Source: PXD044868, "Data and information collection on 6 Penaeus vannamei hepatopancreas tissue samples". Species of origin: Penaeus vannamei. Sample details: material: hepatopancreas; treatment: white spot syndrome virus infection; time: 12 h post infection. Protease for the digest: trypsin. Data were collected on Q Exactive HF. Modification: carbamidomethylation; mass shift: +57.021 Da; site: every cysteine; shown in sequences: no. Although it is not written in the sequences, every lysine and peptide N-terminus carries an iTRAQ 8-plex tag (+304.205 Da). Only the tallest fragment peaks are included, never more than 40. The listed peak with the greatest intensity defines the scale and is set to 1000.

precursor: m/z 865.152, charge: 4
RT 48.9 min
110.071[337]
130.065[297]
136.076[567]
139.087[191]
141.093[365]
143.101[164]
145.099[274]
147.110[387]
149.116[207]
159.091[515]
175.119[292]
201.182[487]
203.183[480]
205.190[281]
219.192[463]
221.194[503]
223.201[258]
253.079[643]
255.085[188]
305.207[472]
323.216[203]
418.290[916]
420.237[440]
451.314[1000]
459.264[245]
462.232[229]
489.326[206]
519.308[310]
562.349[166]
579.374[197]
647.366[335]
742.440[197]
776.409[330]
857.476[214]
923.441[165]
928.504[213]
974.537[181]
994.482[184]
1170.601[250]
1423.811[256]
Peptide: DVQEM(+15.99)AEGSEDDGFWSALGGQADYQK - 0.90
PTMs: oxidation on M5 | Elemental formula: C134[13C]14H221N37[15N]2O54S | Theoretical neutral mass: 3456.5877 Da | Intensity explained: 37% | Backbone bonds with an ion: 12 of 25 | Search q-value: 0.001 | From protein: Gelsolin (C7M84_011321, A0A3R7MUZ7) | Residues: 588-613 | Protein's organism: Penaeus vannamei | Stretches of unproven order: E7-L18, G19-Q21
Labelled peaks: y1 +K (451.314); y2 +Q (579.374); y3 +Y (742.440); y4 +D (857.476); y5 +A (928.504); y8 +GGQ (1170.601); b1 +D (420.237); b2 +V (519.308); b3 +Q (647.366); b4 +E (776.409); b5 +M(+15.99) (923.441); b6 +A (994.482); y2-NH3 (562.349); imm. Y (136.076); imm. W (159.091)